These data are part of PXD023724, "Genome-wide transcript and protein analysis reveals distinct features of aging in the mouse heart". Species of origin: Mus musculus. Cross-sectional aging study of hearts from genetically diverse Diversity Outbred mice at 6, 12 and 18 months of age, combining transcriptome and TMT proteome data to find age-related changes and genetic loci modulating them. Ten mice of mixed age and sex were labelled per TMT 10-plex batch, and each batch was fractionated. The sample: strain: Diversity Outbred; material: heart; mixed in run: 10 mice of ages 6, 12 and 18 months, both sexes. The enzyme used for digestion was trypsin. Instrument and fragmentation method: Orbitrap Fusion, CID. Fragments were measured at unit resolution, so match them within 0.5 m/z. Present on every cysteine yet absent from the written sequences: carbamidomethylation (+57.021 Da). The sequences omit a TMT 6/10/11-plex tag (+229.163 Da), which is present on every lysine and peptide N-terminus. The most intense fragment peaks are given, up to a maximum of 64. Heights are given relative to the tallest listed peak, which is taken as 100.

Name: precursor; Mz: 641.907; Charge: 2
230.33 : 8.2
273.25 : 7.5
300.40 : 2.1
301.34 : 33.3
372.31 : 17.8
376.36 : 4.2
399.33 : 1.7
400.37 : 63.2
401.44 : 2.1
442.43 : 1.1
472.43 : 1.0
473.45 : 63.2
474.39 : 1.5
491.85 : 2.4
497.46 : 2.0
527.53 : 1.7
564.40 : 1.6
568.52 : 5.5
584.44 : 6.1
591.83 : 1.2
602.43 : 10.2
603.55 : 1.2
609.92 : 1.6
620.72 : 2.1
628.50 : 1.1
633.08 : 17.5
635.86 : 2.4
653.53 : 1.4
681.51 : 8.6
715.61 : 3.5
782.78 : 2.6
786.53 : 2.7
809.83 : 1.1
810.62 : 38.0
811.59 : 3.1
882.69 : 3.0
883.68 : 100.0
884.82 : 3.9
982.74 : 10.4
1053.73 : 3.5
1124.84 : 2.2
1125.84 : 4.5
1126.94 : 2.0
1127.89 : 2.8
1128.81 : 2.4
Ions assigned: y_1 +K 376.36 | y_2 +P 473.45 | y_3 +E 602.43 | y_4 +I 715.61 | y_5 +A 786.53 | y_6 +P 883.68 | y_7 +V 982.74 | y_7++ 491.85 | b_1 +A 301.34 | b_2 +V 400.37 | b_3 +P 497.46 | b_4 +A 568.52 | b_5 +I 681.51 | b_6 +E 810.62 | y_3-H2O 584.44 | a_1 273.25 | a_2 372.31 | p-H2O++ 633.08 | b_2 isotope 401.44 | y_2 isotope 474.39 | y_3 isotope 603.55 | b_6 isotope 811.59 | y_6 isotope 884.82
Plausible peptides:
1) AVPAIEPK [99%]
Modifications: only the fixed ones | Elemental formula: C54[13C]8H105N11[15N]2O15 | Bonds covered: 7 of 7 | Protein: Cardiomyopathy-associated protein 5 (Cmya5, Q70KF4) | Residues whose order the peaks leave open: none